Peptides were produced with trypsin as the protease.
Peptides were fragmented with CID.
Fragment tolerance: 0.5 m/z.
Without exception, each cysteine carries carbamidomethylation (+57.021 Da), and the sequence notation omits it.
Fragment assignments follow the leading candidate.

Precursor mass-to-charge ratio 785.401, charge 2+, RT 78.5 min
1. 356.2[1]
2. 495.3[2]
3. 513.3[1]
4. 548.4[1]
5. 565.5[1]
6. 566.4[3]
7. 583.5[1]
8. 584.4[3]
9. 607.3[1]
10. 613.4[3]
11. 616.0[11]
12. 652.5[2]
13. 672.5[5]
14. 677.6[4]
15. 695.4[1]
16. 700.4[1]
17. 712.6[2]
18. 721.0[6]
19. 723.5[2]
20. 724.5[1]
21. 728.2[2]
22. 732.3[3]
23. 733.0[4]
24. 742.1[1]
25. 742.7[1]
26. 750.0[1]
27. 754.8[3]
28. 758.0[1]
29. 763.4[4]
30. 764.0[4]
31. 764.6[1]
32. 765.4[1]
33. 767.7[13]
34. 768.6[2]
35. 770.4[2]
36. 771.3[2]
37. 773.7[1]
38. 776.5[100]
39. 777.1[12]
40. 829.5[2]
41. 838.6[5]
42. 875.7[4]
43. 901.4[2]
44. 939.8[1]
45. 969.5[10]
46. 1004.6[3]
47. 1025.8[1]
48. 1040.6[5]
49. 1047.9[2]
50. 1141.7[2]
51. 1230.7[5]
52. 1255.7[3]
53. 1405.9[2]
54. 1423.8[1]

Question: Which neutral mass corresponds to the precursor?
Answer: The m/z less the proton mass (1.00728), all multiplied by 2, is 1568.787 Da.

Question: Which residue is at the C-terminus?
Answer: Lysine, symbol K.

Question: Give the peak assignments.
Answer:
y4	613.4
y5 +V	712.6
y6 +Y	875.7
y7 +E	1004.6
y9 +PE	1230.7
y9++	616.0
y10++ +L	672.5
y11++ +P	721.0
b5	566.4
precursor-H2O++	776.5

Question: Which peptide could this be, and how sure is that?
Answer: EPLPEEYVYFRK, 99%

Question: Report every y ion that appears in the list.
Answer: y4, y5, y6, y7, y9, y10 and y11.